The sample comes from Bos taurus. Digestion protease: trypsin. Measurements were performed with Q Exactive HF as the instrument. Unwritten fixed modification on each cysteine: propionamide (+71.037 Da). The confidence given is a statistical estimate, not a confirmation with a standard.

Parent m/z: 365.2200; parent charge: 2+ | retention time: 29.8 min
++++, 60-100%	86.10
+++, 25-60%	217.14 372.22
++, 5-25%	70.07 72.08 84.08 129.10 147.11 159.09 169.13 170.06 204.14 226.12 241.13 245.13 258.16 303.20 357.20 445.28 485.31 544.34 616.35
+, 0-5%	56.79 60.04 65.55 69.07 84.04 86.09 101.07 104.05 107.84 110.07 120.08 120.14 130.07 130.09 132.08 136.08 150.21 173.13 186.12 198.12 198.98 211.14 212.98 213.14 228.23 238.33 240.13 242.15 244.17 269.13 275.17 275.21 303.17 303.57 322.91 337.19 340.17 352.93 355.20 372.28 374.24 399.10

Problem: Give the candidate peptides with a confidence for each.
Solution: IMIPAGK 0.99

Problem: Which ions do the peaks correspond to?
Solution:
70.07 immonium P
84.08 immonium K-NH3
86.10 immonium L/I
104.05 immonium M
129.10 y1-H2O+
130.09 y1-NH3+
147.11 y1+
186.12 y2-H2O+
204.14 y2+
211.14 internal IP
217.14 a2+
226.12 internal PAG
245.13 b2+
275.17 y3+
355.20 y4-NH3+
372.22 y4+
485.31 y5+
616.35 y6+

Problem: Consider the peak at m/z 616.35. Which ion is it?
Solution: The peak at m/z 616.35 comes from y6+, that is, the last 6 residues (MIPAGK), charge 1+.